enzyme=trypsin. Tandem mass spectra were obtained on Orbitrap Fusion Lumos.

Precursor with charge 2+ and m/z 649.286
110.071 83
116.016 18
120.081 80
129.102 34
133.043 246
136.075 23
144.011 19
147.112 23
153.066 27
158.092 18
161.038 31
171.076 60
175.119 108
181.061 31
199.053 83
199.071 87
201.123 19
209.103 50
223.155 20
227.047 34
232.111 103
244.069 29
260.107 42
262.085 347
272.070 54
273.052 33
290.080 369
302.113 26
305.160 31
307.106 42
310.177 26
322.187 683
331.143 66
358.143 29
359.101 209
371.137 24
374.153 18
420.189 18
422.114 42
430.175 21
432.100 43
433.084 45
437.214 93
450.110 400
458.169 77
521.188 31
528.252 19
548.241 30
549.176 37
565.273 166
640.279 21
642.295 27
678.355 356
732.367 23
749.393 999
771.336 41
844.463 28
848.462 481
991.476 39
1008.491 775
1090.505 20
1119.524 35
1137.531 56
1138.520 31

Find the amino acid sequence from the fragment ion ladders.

Precursor (2+) at m/z 649.286: neutral mass 1296.557 Da.

y series read C-terminus first; origin at water plus a proton (19.018):
y1 175.119: +156.101 = R
y2 322.187: +147.068 = F
y3 437.214: +115.027 = D
y4 565.273: +128.059 = Q
y5 678.355: +113.082 = L/I
y6 749.393: +71.038 = A
y7 848.462: +99.069 = V
y8 1008.491: +160.029 = C(+57.02)
y9 1137.531: +129.040 = E
From the final y ion to the whole peptide (MH+): 160.03 = C(+57.02)

With a proton (1.007) as the starting point, the b ladder from the N-terminus reads:
b2 290.080: +289.073 = a gap (could be C(+57.02) + E, in either order)
b3 450.110: +160.030 = C(+57.02)
b4 549.176: +99.066 = V

Matched to C[Carbamidomethyl]EC[Carbamidomethyl]VALQDFR, 1296.559 Da calc. Note that the steps do not separate L from I.

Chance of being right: 99%
Matched peaks: 749.393 [y6]; 1008.491 [y8]; 322.187 [y2]; 848.462 [y7]; 450.110 [b3]; 290.080 [b2]; 678.355 [y5]; 262.085 [a2]; 133.043 [a1]; 565.273 [y4]; 175.119 [y1]; 232.111 [int(C[Carbamidomethyl]V-CO)]; 437.214 [y3]; 120.081 [imm(F)]; 331.143 [int(C[Carbamidomethyl]VA)]; 1137.531 [y9]; 272.070 [b2-H2O]; 432.100 [b3-H2O]; 260.107 [int(C[Carbamidomethyl]V)]; 422.114 [a3]; 549.176 [b4]; 1119.524 [y9-H2O]; 521.188 [a4]; 305.160 [y2-NH3]; 548.241 [y4-NH3]; 732.367 [y6-NH3]; 640.279 [precursor-H2O^2+]; 158.092 [y1-NH3]; 420.189 [y3-NH3]